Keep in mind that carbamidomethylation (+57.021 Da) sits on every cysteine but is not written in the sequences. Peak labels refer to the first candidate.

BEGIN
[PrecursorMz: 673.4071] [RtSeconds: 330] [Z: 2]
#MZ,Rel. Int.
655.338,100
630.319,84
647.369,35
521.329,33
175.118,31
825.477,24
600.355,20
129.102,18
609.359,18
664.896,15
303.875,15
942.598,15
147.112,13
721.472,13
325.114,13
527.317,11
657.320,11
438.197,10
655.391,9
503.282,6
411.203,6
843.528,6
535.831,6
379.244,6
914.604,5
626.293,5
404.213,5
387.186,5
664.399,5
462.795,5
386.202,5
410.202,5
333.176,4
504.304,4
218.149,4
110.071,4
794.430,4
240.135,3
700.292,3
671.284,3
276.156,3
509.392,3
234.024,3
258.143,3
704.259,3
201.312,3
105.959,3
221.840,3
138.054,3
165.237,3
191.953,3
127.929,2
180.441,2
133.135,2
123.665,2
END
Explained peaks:
  147.11 y1
  276.16 y2
  404.21 y3
  503.28 y4
  825.48 y7
  521.33 b4
  843.53 b7
  942.60 b8
  535.83 b9^2
  600.36 b10^2
  129.10 y1-H2O
  258.14 y2-H2O
  386.20 y3-H2O
  387.19 y3-NH3
  504.30 b4-NH3
  462.80 b8-H2O^2
  527.32 b9-NH3^2
  914.60 a8
  664.40 precursor-H2O^2
  664.90 precursor-NH3^2
  110.07 immonium H
Putative peptide: RVHKPPKVQEK, 99%
Mods: none
Theoretical neutral mass: 1344.7990 Da
Explained intensity: 34%
Protein: Alpha-actinin-4 (ACTN4, O43707)
Precursor neutral mass: 1344.800 Da
Stretches of unproven order: R1-K4, P5-K7

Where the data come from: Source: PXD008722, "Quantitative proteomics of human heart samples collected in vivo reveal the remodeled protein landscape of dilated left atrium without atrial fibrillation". Organism: Homo sapiens. Recorded for this sample: material: right atrium biopsy; clinical group: mitral valve regurgitation; fraction: 11. Digestion protease: trypsin. The instrument was Q Exactive, and the fragmentation method was HCD.